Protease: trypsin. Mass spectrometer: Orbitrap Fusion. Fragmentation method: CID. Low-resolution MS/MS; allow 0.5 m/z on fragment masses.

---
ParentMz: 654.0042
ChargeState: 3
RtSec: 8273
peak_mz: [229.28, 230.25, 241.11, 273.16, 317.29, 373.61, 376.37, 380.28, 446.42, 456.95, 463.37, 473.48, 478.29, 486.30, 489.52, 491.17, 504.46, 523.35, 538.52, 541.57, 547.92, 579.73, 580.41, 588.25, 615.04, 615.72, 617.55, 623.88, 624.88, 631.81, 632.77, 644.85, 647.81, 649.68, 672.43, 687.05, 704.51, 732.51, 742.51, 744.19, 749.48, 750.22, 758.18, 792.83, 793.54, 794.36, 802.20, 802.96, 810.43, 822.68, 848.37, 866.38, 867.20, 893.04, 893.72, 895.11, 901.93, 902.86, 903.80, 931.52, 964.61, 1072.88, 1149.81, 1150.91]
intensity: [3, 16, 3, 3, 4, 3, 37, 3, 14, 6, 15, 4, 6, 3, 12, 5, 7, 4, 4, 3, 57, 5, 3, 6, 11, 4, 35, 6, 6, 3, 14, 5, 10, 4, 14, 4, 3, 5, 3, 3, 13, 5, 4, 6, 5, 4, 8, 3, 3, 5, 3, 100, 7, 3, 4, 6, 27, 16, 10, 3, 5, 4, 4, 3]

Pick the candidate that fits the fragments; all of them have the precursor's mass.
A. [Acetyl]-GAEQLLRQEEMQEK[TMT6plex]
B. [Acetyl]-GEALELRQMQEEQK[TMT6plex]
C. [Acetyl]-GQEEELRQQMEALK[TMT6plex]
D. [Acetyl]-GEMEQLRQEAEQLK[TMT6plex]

Choice D, [Acetyl]-GEMEQLRQEAEQLK[TMT6plex]. A count of matched b and y ions gives 8 for A, 7 for B, 8 for C and 10 for D.

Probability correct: 0.95
Labelled peaks: 229.28 is b(2)+, 376.37 is y(1)+, 489.52 is y(2)+, 617.55 is y(3)+, 672.43 is b(11)++ or y(9)++, 866.38 is y(12)++